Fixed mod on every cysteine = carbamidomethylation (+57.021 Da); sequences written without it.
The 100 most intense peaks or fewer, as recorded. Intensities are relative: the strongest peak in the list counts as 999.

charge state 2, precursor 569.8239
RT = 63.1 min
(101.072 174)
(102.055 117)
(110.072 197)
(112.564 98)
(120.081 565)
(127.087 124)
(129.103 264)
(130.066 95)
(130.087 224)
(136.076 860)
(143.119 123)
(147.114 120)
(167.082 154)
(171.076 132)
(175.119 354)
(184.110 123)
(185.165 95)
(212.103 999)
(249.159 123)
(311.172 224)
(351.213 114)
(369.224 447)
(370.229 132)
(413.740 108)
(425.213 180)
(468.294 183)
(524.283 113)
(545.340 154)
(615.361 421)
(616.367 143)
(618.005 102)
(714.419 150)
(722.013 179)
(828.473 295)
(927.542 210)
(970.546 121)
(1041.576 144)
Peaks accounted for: [(120.081, "immonium F"), (175.119, "y1"), (184.110, "a2"), (212.103, "b2"), (311.172, "b3"), (351.213, "y3-H2O"), (369.224, "y3"), (370.229, "y3 isotope"), (425.213, "b4"), (468.294, "y4"), (524.283, "b5"), (615.361, "y5"), (616.367, "y5 isotope"), (828.473, "y7"), (927.542, "y8"), (1041.576, "y9")]
ID: PNVNVFVPPR
Estimated confidence: near certain
Chemical formula: C53H83N15O13
Calculated mass: 1137.6295 Da
Cleavages seen: 8 of 9
Organism: Mus musculus
Measured neutral mass: 1137.633 Da

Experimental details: The sample analysed here came from Mus musculus. The study compares four protocols for enriching extracellular matrix proteins from mouse back skin (compartmental enrichment, chemical decellularization, enzymatic decellularization with phospholipase A2, and detergent solubility profiling) against total skin lysates. Each protocol yields several sequential extraction-buffer fractions plus an insoluble pellet, all analysed by proteomics. Three mice were processed in parallel with all protocols. The sample: material: back skin; extract: enzymatic decellularization (phospholipase A2). Protease used: trypsin. MS used: Q Exactive HF.